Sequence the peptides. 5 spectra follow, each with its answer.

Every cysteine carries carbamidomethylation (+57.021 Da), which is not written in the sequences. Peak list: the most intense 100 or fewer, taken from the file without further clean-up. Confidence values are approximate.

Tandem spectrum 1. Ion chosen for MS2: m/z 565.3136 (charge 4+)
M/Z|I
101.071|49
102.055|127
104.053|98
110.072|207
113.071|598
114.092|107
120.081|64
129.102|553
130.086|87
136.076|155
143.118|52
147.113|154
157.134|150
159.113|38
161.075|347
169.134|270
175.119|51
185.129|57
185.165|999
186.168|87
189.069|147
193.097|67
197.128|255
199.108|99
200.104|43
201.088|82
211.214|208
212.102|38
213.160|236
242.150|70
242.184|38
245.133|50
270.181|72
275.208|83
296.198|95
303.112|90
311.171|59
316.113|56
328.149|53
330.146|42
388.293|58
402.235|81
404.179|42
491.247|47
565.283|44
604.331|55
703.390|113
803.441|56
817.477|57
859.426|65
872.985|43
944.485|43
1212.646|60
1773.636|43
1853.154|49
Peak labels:
ion	m/z
y1	147.113
y2	275.208
y3	388.293
y6	703.390
y12	1212.646
b2	213.160
b3	270.181
y1-H2O	129.102
y1-NH3	130.086
a2	185.165
a3	242.184
int. GGP	212.102
int. PVV	296.198
int. GMN	303.112
int. NPV	311.171
int. DEA	316.113
imm(Q)	101.071
imm(E)	102.055
imm(M)	104.053
imm(H)	110.072
a2 isotope	186.168
Proposed sequence: LVGMNPVVVHGGGPQIDEALKK
P(correct): 0.90
Formula: C100H168N28O29S; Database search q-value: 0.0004

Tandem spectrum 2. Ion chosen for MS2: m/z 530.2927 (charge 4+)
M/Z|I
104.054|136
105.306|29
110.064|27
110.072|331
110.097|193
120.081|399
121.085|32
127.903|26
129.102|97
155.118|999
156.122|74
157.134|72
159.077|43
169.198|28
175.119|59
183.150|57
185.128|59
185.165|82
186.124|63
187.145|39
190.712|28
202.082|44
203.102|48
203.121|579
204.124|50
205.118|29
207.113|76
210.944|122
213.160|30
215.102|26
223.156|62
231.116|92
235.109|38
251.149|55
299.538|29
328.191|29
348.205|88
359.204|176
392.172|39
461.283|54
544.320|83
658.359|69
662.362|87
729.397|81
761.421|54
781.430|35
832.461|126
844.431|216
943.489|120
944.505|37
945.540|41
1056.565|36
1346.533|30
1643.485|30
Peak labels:
ion	m/z
y1	175.119
y3	359.204
y5	544.320
y6	658.359
y7	729.397
y8	844.431
y9	943.489
y10	1056.565
y18++	944.505
b2	231.116
y13-NH3++	662.362
a2	203.121
int. PLH	348.205
int. PLHI	461.283
imm(M)	104.054
imm(H)	110.072
a2 isotope	204.124
Proposed sequence: VMPLHISNVALVDANGKPSR
P(correct): 0.90
Formula: C92H156N28O27S; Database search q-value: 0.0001

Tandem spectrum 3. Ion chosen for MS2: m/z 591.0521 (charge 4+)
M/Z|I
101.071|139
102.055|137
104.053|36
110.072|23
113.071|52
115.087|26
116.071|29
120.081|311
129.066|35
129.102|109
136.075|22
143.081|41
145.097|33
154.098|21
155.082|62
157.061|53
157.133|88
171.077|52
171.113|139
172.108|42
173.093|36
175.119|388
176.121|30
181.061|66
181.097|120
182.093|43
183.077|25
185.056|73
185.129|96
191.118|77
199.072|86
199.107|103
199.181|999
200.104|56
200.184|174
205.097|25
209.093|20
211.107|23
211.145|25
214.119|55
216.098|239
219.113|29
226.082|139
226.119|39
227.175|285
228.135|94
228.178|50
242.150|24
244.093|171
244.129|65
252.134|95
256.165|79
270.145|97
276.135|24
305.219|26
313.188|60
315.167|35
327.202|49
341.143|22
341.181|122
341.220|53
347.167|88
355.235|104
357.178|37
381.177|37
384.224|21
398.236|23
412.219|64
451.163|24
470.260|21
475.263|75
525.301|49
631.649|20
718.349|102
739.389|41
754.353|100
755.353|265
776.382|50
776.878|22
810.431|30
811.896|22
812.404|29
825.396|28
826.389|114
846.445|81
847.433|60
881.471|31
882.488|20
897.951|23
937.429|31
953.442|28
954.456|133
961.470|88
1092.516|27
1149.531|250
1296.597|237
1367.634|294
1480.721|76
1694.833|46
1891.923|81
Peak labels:
ion	m/z
y1	175.119
y3	347.167
y4	475.263
y6	718.349
y7	846.445
y8	961.470
y9	1092.516
y10	1149.531
y11	1296.597
y12	1367.634
y13	1480.721
y14++	776.382
y15++	811.896
y17++	897.951
y18	1891.923
b2	227.175
b3	341.220
b4	470.260
b7	739.389
b8	810.431
b9	881.471
a2	199.181
int. AA-CO	115.087
int. AA	143.081
int. TA-CO	145.097
int. TA-H2O	155.082
int. AL-CO	157.133
int. PT-CO	171.113
int. TA	173.093
int. PT-H2O	181.097
int. AL	185.129
int. AF-CO	191.118
int. PT	199.107
int. FG	205.097
int. AAA	214.119
int. NE-CO	216.098
int. AF	219.113
int. NE-H2O	226.082
int. IN	228.135
int. NE	244.093
int. DK	244.129
int. PTA-H2O	252.134
int. AAL	256.165
int. PTA	270.145
int. AFG	276.135
int. EKG	315.167
int. AAAL	327.202
int. NEP	341.143
int. PTAA	341.181
int. INE	357.178
int. PTAAA	412.219
int. FGMD	451.163
int. PTAAAL	525.301
imm(E)	102.055
imm(M)	104.053
imm(F)	120.081
y1 isotope	176.121
a2 isotope	200.184
b2 isotope	228.178
y14++ isotope	776.878
y15++ isotope	812.404
Proposed sequence: IINEPTAAALAFGMDKNEKGDR
P(correct): 0.99
Formula: C101H165N29O34S; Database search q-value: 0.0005

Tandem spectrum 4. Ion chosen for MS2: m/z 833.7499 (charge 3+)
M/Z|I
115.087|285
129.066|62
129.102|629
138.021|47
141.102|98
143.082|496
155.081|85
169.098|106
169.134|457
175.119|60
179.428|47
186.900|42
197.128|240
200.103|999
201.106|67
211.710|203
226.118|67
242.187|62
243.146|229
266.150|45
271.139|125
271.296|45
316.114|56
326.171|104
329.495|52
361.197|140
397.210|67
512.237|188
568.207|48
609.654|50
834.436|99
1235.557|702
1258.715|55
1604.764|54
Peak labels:
ion	m/z
y1	175.119
y2	361.197
y10	1235.557
b2	143.082
b3	200.103
b4	271.139
a2	115.087
a4	243.146
int. AG	129.066
int. AP-CO	141.102
int. PG	155.081
int. AP	169.098
int. PV-CO	169.134
int. PV	197.128
int. GAP	226.118
int. LK	242.187
int. EAD	316.114
int. PVE	326.171
int. APVE	397.210
int. PVEAD	512.237
b3 isotope	201.106
Proposed sequence: AAGAPVEADIGALKPGEMMTVEWR
P(correct): 0.90
Formula: C109H175N29O34S2; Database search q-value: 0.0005

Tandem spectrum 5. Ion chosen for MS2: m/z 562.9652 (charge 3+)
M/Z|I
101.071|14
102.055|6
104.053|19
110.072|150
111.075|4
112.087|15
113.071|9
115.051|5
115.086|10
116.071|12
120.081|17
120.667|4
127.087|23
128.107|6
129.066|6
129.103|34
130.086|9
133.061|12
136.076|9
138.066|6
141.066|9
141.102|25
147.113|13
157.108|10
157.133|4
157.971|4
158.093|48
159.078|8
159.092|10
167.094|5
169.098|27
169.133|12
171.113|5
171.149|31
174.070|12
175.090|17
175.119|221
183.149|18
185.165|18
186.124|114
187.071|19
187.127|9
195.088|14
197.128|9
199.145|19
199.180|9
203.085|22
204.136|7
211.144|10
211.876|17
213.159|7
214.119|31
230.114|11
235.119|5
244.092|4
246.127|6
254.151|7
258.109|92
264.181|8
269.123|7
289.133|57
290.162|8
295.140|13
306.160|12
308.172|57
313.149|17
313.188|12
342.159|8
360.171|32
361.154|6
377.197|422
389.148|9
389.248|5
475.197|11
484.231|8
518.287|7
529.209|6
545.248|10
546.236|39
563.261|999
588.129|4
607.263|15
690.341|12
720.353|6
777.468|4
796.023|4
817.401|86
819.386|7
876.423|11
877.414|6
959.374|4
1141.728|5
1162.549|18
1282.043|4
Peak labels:
ion	m/z
y1	147.113
y2	204.136
y4	389.248
y5	518.287
y7	690.341
y8	876.423
y11	1162.549
b2	214.119
b3	313.188
y1-H2O	129.103
y1-NH3	130.086
a2	186.124
imm(Q)	101.071
imm(E)	102.055
imm(W)	159.092
a2 isotope	187.127
Proposed sequence: NVVVIGTQWGDEGKGK
P(correct): 0.90
Formula: C74H119N21O24; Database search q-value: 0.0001

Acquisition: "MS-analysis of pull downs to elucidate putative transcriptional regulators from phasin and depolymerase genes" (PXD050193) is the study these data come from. organism=Cupriavidus necator H16. Biotinylated promoter DNA on streptavidin magnetic beads pulled down proteins from French-press lysates. Eluates were separated by SDS-PAGE, then in-gel reduced, alkylated and trypsin-digested, and desalted on C18 StageTips. Analysis used a 50 cm C18 nanoLC column on a Q Exactive HF, DDA top10 HCD. Peptides were produced with trypsin as the protease. Tandem mass spectra were obtained on Q Exactive HF. Fragments with a clear isotope pattern were recalculated as singly charged ions.